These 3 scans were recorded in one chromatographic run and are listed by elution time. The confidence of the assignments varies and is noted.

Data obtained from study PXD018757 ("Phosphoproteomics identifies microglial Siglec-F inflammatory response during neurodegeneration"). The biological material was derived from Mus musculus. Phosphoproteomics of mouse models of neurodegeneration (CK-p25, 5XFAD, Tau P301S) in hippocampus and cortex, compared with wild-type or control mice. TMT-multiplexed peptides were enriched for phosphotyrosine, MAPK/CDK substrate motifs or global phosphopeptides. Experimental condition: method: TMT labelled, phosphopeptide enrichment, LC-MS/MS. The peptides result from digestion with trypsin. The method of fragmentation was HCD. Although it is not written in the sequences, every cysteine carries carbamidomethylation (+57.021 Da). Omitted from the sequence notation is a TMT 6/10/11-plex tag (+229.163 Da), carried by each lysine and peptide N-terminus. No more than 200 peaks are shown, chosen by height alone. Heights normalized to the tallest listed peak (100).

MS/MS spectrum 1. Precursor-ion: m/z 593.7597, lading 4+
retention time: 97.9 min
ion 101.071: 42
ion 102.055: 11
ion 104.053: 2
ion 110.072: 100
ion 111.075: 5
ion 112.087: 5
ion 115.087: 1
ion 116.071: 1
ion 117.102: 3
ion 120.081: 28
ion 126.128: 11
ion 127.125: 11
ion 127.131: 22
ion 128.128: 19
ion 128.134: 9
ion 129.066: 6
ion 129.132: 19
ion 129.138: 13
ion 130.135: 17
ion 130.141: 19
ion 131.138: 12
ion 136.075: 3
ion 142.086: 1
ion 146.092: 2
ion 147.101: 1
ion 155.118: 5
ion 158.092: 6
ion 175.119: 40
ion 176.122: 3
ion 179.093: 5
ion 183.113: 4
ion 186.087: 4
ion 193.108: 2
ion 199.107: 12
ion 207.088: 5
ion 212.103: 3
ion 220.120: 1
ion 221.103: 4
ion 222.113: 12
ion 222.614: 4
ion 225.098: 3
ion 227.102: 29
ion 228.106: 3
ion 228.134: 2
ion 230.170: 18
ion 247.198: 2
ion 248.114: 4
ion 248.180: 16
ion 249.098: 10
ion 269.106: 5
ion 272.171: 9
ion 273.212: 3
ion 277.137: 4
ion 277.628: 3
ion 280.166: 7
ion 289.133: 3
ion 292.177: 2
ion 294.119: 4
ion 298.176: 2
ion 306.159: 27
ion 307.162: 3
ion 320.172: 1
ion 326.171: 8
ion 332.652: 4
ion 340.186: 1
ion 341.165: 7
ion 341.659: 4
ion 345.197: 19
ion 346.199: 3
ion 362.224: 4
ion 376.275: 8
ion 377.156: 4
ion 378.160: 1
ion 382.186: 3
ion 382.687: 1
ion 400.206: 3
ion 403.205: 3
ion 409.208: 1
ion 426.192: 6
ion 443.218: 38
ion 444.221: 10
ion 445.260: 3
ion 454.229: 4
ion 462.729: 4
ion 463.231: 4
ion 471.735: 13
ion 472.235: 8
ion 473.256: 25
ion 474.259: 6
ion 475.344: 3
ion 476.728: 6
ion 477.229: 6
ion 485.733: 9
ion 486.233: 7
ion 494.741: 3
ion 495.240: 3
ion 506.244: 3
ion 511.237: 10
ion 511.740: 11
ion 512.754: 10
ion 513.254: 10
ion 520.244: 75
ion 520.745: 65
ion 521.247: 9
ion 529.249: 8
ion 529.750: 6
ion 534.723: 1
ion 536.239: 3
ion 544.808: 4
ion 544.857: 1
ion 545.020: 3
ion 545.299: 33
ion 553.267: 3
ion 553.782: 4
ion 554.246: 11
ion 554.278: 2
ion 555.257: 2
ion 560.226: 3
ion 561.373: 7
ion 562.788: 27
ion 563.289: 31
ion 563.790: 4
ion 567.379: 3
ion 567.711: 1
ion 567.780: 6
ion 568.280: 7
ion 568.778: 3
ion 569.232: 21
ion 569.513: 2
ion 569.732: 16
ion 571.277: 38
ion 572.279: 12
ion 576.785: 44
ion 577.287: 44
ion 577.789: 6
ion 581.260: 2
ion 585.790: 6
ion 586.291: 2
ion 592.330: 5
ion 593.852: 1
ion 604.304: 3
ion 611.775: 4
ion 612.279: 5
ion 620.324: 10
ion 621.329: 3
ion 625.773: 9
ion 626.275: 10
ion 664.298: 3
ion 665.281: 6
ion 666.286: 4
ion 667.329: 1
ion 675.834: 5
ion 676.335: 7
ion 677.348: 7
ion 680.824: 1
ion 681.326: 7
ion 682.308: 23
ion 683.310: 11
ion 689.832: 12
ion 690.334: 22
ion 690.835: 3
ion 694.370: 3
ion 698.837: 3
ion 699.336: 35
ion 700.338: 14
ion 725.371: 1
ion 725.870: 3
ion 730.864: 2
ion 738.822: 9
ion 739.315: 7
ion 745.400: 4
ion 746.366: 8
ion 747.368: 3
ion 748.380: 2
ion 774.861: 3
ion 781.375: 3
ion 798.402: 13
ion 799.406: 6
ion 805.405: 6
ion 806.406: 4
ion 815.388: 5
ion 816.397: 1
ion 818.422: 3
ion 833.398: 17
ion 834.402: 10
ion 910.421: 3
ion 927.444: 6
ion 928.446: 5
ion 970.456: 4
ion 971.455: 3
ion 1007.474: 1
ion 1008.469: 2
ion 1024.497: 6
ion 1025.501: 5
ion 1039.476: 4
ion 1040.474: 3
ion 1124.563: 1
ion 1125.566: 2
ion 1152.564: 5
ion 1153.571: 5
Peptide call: DQFGS[Phospho]SHS[Phospho]LPEVQQHMR (low, 60%) or DQFGSS[Phospho]HS[Phospho]LPEVQQHMR (very low, 35%)
Neutral mass: 2371.010 Da
Peak labels (first sequence): 101.071 = immonium Q | 102.055 = immonium E | 104.053 = immonium M | 110.072 = immonium H | 111.075 = immonium H+i | 112.087 = immonium R-NH3 | 120.081 = immonium F | 126.128 = reporter ion | 127.125 = reporter ion | 127.131 = reporter ion | 128.128 = reporter ion | 128.134 = reporter ion | 129.132 = reporter ion | 129.138 = reporter ion | 130.135 = reporter ion | 130.141 = reporter ion | 131.138 = reporter ion | 158.092 = y1-NH3 | 175.119 = y1 | 176.122 = y1+i | 199.107 = internal PE-CO | 207.088 = internal SH-H2O | 222.113 = y3^2 | 222.614 = y3^2+i | 225.098 = internal SH | 227.102 = internal PE | 228.106 = internal PE+i | 228.134 = internal VQ | 230.170 = whole tag | 269.106 = internal HM | 277.628 = y4-NH3^2 | 289.133 = y2-NH3 | 306.159 = y2 | 307.162 = y2+i | 326.171 = internal PEV | 340.186 = internal LPE | 341.659 = y5-NH3^2 | 345.197 = b1 | 346.199 = b1+i | 426.192 = y3-NH3 | 443.218 = y3 | 444.221 = y3+i | 445.260 = a2 | 454.229 = internal PEVQ | 473.256 = b2 | 474.259 = b2+i | 485.733 = b7-H3PO4^2 | 486.233 = b7-H3PO4^2+i | 512.754 = y8^2 | 513.254 = y8^2+i | 534.723 = b7^2 | 553.267 = y4-H2O | 554.246 = y4-NH3 | 569.232 = b8-H3PO4^2 | 569.732 = b8-H3PO4^2+i | 571.277 = y4 | 572.279 = y4+i | 620.324 = b3 | 621.329 = b3+i | 625.773 = b9-H3PO4^2 | 626.275 = b9-H3PO4^2+i | 677.348 = b4 | 682.308 = y5-NH3 | 683.310 = y5-NH3+i | 699.336 = y5 | 700.338 = y5+i | 738.822 = b11-H3PO4^2 | 746.366 = b5-H3PO4 | 747.368 = b5-H3PO4+i | 781.375 = y6-NH3 | 798.402 = y6 | 799.406 = y6+i | 833.398 = b6-H3PO4 | 834.402 = b6-H3PO4+i | 910.421 = y7-NH3 | 927.444 = y7 | 928.446 = y7+i | 970.456 = b7-H3PO4 | 971.455 = b7-H3PO4+i | 1007.474 = y8-NH3 | 1024.497 = y8 | 1025.501 = y8+i

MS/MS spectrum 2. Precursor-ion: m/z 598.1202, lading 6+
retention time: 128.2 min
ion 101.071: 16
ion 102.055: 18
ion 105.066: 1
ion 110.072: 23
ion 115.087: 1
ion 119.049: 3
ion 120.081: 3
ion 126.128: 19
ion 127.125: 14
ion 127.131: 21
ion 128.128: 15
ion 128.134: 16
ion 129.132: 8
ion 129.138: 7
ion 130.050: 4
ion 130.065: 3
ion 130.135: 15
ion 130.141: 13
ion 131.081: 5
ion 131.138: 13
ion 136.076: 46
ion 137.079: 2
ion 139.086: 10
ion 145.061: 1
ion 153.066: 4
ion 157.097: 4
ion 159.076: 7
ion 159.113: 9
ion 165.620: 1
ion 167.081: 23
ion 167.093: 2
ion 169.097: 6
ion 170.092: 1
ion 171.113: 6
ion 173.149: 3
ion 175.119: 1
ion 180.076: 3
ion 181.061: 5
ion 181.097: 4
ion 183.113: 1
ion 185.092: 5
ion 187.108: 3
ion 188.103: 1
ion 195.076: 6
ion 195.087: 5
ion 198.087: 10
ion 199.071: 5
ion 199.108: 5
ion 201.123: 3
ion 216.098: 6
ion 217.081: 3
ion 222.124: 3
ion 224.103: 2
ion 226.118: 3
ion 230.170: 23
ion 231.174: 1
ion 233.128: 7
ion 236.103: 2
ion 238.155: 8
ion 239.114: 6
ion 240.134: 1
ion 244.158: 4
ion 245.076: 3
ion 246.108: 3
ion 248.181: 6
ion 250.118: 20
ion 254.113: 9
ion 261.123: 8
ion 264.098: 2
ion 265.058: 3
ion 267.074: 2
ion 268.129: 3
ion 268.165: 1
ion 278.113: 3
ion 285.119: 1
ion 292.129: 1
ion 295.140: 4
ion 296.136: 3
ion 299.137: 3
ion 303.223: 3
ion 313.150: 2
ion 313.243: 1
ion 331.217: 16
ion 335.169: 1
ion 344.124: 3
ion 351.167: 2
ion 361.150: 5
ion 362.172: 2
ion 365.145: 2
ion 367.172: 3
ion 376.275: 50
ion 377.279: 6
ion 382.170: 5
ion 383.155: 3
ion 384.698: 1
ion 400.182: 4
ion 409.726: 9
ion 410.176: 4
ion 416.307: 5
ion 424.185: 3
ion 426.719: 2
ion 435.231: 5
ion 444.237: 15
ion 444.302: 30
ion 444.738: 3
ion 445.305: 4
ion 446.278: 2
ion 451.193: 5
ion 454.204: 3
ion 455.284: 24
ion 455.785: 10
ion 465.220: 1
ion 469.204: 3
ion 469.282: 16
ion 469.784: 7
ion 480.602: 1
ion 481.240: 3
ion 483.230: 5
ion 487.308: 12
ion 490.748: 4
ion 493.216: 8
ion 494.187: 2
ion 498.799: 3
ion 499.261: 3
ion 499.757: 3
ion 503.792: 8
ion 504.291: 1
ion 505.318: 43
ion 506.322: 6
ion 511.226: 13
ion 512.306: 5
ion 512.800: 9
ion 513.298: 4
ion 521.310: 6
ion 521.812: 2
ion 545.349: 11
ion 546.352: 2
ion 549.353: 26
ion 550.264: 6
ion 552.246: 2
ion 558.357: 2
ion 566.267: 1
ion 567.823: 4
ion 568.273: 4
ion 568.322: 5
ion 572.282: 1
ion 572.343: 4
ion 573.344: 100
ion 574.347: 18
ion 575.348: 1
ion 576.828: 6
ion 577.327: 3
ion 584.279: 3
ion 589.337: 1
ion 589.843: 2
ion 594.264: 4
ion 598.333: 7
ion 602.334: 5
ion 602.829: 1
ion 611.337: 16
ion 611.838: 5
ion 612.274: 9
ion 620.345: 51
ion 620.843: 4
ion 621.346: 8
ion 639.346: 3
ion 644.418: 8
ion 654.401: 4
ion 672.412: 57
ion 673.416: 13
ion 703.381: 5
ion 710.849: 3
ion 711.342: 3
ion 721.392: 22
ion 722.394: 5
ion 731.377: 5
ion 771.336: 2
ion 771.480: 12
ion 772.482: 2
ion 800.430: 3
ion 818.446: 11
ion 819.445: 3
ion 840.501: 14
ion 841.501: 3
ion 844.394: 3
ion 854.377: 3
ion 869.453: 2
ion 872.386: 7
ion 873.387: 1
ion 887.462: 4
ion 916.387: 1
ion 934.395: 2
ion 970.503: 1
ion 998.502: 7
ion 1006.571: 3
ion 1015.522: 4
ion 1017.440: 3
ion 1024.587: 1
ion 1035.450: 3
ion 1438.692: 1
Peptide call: TLEVVS[Phospho]PSQSVTGSAGHTPYYQS[Phospho]PTDEK (moderate, 80%)
Neutral mass: 3582.678 Da
Peak labels: 101.071 = immonium Q | 102.055 = immonium E | 110.072 = immonium H | 126.128 = reporter ion | 127.125 = reporter ion | 127.131 = reporter ion | 128.128 = reporter ion | 128.134 = reporter ion | 129.132 = reporter ion | 129.138 = reporter ion | 130.135 = reporter ion | 130.141 = reporter ion | 131.081 = internal TG-CO | 131.138 = reporter ion | 136.076 = immonium Y | 137.079 = immonium Y+i | 145.061 = internal GS | 157.097 = internal PS-CO | 159.076 = internal TG | 159.113 = internal SV-CO | 167.081 = internal PS-H2O | 167.093 = internal GH-CO | 169.097 = internal SV-H2O | 171.113 = internal TP-CO | 181.097 = internal TP-H2O | 183.113 = internal VT-H2O | 185.092 = internal PS | 187.108 = internal SV | 188.103 = internal SQ-CO | 195.087 = internal GH | 198.087 = internal SQ-H2O | 199.071 = internal TD-H2O | 199.108 = internal TP | 201.123 = internal VT | 216.098 = internal SQ | 217.081 = internal TD | 230.170 = whole tag | 231.174 = whole tag+i | 233.128 = internal PY-CO | 239.114 = internal HT | 244.158 = y2-H2O^2 | 245.076 = internal DE | 246.108 = internal TGS | 261.123 = internal PY | 265.058 = internal S[Phospho]P | 267.074 = internal VS[Phospho] | 292.129 = internal YQ | 295.140 = internal PSQ-H2O | 296.136 = internal GHT | 303.223 = a1 | 313.150 = internal PSQ | 331.217 = b1 | 362.172 = internal TPY | 367.172 = internal AGHT | 376.275 = y1 | 377.279 = y1+i | 400.182 = internal PSQS | 409.726 = y5^2 | 416.307 = a2 | 424.185 = internal PYY | 444.237 = y6-H3PO4^2 | 444.302 = b2 | 444.738 = y6-H3PO4^2+i | 445.305 = b2+i | 487.308 = y2-H2O | 505.318 = y2 | 506.322 = y2+i | 545.349 = a3 | 546.352 = a3+i | 552.246 = internal PYYQ | 573.344 = b3 | 574.347 = b3+i | 575.348 = b3+2i | 602.334 = y3-H2O | 620.345 = y3 | 621.346 = y3+i | 644.418 = a4 | 654.401 = b4-H2O | 672.412 = b4 | 673.416 = b4+i | 703.381 = y4-H2O | 721.392 = y4 | 722.394 = y4+i | 771.480 = b5 | 772.482 = b5+i | 800.430 = y5-H2O | 818.446 = y5 | 819.445 = y5+i | 840.501 = b6-H3PO4 | 841.501 = b6-H3PO4+i | 887.462 = y6-H3PO4 | 1015.522 = y7-H3PO4 | 1024.587 = b8-H3PO4 | 1438.692 = y10-H3PO4

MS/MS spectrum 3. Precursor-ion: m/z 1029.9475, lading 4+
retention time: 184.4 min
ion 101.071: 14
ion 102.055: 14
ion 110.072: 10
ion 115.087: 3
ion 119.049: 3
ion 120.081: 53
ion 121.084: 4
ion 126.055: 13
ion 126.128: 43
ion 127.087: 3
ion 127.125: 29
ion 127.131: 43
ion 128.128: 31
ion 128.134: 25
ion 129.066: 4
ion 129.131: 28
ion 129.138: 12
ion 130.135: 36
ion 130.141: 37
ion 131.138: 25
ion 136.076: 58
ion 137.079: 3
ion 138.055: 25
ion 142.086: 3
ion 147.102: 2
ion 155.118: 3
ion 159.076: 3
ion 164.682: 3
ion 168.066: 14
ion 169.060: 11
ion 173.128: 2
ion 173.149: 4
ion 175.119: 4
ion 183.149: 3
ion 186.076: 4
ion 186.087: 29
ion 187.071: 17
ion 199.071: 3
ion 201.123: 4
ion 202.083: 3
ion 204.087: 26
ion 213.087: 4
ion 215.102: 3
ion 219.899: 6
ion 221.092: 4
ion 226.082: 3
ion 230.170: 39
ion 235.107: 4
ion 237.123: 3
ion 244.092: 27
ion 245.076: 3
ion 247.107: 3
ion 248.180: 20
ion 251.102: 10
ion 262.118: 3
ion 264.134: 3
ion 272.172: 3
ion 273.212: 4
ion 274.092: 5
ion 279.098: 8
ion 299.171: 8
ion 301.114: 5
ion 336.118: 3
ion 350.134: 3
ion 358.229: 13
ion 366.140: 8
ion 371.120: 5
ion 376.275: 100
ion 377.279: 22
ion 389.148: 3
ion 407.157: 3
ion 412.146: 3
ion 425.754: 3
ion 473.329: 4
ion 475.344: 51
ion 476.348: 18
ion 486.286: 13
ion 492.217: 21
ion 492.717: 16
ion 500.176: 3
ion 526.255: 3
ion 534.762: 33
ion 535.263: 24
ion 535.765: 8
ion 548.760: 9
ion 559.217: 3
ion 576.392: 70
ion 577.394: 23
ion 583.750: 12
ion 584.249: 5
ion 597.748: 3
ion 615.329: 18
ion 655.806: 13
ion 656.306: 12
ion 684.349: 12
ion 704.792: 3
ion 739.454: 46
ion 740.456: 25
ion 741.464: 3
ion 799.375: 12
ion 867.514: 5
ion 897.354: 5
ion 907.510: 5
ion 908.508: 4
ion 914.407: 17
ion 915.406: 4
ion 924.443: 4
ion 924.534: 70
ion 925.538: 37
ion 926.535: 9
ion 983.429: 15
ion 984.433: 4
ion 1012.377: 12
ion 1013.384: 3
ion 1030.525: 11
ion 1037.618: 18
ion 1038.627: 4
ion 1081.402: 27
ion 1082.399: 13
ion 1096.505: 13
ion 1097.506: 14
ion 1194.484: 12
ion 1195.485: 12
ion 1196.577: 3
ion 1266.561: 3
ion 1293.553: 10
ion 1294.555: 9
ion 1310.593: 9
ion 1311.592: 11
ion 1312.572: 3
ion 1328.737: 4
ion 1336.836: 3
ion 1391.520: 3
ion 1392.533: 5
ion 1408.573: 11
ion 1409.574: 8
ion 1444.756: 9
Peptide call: QQES[Phospho]DDS[Phospho]LVDYGEGGEGQFNEDGSFIGQYTVK (very high, 99%)
Formula: C165[13C]8H258N40[15N]2O70P2
Neutral mass: 4115.761 Da
Peak labels: 101.071 = immonium Q | 102.055 = immonium E | 120.081 = immonium F | 121.084 = immonium F+i | 126.128 = reporter ion | 127.125 = reporter ion | 127.131 = reporter ion | 128.128 = reporter ion | 128.134 = reporter ion | 129.131 = reporter ion | 129.138 = reporter ion | 130.135 = reporter ion | 130.141 = reporter ion | 131.138 = reporter ion | 136.076 = immonium Y | 137.079 = immonium Y+i | 159.076 = internal GE-CO | 169.060 = internal GE-H2O | 173.128 = internal TV-CO | 186.087 = internal GQ | 187.071 = internal GE | 201.123 = internal TV | 215.102 = internal VD | 221.092 = internal YG | 226.082 = internal NE-H2O | 230.170 = whole tag | 235.107 = internal SF | 244.092 = internal NE | 245.076 = internal ED | 251.102 = internal DY-CO | 262.118 = internal FN | 279.098 = internal DY | 299.171 = internal IGQ | 301.114 = internal GEGG | 336.118 = internal DYG | 350.134 = internal YGE | 358.229 = b1 | 376.275 = y1 | 377.279 = y1+i | 407.157 = internal YGEG | 475.344 = y2 | 476.348 = y2+i | 486.286 = b2 | 576.392 = y3 | 577.394 = y3+i | 615.329 = b3 | 684.349 = b4-H3PO4 | 739.454 = y4 | 740.456 = y4+i | 741.464 = y4+2i | 799.375 = b5-H3PO4 | 867.514 = y5 | 897.354 = b5 | 907.510 = y6-NH3 | 908.508 = y6-NH3+i | 914.407 = b6-H3PO4 | 915.406 = b6-H3PO4+i | 924.534 = y6 | 925.538 = y6+i | 926.535 = y6+2i | 1012.377 = b6 | 1013.384 = b6+i | 1037.618 = y7 | 1038.627 = y7+i | 1081.402 = b7-H3PO4 | 1082.399 = b7-H3PO4+i | 1194.484 = b8-H3PO4 | 1195.485 = b8-H3PO4+i | 1293.553 = b9-H3PO4 | 1294.555 = b9-H3PO4+i | 1328.737 = y10 | 1391.520 = b9 | 1392.533 = b9+i | 1408.573 = b10-H3PO4 | 1409.574 = b10-H3PO4+i